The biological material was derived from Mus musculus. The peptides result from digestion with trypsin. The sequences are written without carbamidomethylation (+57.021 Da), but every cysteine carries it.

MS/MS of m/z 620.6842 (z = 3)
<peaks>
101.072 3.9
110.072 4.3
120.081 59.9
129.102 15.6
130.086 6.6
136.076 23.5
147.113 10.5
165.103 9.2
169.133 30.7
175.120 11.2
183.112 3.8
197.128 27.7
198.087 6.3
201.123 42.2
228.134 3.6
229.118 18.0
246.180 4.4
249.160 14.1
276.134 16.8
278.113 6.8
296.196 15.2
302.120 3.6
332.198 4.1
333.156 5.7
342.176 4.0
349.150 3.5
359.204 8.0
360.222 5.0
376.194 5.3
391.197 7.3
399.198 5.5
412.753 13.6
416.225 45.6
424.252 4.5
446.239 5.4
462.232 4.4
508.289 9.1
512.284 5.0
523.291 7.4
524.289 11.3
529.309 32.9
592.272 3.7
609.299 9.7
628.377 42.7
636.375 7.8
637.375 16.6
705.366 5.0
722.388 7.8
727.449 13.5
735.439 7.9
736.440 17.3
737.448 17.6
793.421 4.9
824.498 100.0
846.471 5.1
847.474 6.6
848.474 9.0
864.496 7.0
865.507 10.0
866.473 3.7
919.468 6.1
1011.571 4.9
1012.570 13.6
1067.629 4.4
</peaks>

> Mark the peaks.
y1+	175.120
y3+	359.204
y4+	416.225
y5+	529.309
y6+	628.377
y7+	727.449
y8+	824.498
y8++	412.753
y11+	1067.629
b3+	391.197
b4+	462.232
b5+	609.299
b6+	722.388
b7+	793.421
y3-NH3+	342.176
y4-NH3+	399.198
y5-NH3+	512.284
b5-NH3+	592.272
b6-NH3+	705.366
b9-H2O+	919.468
a2+	249.160
VP-CO internal	169.133
VP internal	197.128
YN internal	278.113
VPV internal	296.196
AFL internal	332.198
NAF internal	333.156
YNA internal	349.150
NAFL internal	446.239
F immonium	120.081
Y immonium	136.076

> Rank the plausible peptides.
LYNAFLAGSVPVVLGPSR - confident
Looks chimeric with: DLFQVIYNVK [z=2] - y1+ 147.113, b2+ 229.118, y2+ 246.180, y3+ 360.222, y4+ 523.291, y5+ 636.375, y6+ 735.439